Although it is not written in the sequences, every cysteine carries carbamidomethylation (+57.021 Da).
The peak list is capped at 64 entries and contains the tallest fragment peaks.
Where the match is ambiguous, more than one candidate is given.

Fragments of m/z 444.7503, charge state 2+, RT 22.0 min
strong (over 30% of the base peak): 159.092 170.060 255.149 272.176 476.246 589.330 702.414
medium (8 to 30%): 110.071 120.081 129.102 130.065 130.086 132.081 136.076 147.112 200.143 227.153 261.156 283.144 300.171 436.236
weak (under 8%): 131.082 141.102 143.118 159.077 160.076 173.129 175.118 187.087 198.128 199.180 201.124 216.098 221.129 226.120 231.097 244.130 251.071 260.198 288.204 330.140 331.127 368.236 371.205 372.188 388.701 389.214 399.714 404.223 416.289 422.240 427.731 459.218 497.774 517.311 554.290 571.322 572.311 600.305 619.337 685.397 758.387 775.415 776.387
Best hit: WLLSQNK
Estimated confidence: 50%
Other candidates: WLISQNK, 50%
Precursor neutral mass: 887.486 Da
Ions assigned (best match): y(1)-H2O = 129.102 | y(1)-NH3 = 130.086 | y(1) = 147.112 | W immonium = 159.092 | LS-CO internal = 173.129 | LS internal = 201.124 | SQ internal = 216.098 | y(2)-NH3 = 244.130 | y(2) = 261.156 | a(2) = 272.176 | b(2) = 300.171 | SQN internal = 330.140 | y(3)-H2O = 371.205 | y(3)-NH3 = 372.188 | y(3) = 389.214 | parent-NH3²⁺ = 436.236 | y(4)-NH3 = 459.218 | y(4) = 476.246 | y(5)-H2O = 571.322 | y(5) = 589.330 | y(6) = 702.414

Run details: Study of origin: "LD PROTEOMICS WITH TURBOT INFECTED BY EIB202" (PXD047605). Origin (species): Scophthalmus maximus. Sample details: material: liver lipid droplets; time: 48 hours post-injection; treatment: PBS injection (control). The digesting enzyme was trypsin. Instrument = Q Exactive HF; fragmentation = HCD.